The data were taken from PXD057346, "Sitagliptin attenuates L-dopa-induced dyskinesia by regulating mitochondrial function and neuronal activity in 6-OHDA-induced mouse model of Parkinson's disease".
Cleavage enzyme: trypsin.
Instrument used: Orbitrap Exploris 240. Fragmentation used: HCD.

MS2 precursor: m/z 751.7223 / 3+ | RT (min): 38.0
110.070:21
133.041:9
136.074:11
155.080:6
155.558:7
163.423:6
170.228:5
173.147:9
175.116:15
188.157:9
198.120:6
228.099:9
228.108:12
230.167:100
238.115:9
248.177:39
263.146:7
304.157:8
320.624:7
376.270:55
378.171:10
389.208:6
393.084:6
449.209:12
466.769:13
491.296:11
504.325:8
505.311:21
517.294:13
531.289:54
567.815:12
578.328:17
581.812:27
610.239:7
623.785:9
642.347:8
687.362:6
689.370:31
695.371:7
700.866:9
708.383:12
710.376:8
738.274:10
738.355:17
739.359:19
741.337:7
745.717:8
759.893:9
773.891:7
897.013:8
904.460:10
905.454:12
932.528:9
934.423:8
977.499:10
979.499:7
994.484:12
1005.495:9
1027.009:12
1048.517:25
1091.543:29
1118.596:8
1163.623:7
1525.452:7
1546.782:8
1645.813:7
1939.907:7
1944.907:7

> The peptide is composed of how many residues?
A total of 13 residues.

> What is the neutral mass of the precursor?
2252.145 Da, i.e. (m/z − 1.00728) × 3.

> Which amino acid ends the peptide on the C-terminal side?
That is lysine (K).

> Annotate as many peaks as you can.
y1 +K[TMT6plex] at 376.27, y2 +E at 505.31, y6 at 994.48, y7 +P at 1091.54, y11²⁺ at 904.46, b4 at 932.53, b4²⁺ at 466.77, b5²⁺ +E at 531.29, b6²⁺ +T at 581.81, b10 at 1546.78, b10²⁺ at 773.89, y3-H2O at 689.37, p-H2O³⁺ at 745.72, whole tag at 230.17

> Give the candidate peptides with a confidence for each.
{"[TMT6plex]-ESK[TMT6plex]EETPGTEW[Oxidation]EK[TMT6plex]": "very likely"}

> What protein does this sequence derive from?
Clathrin light chain B (Cltb, Q6IRU5), residues 182 to 194.

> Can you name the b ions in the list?
b4, b5, b6 and b10.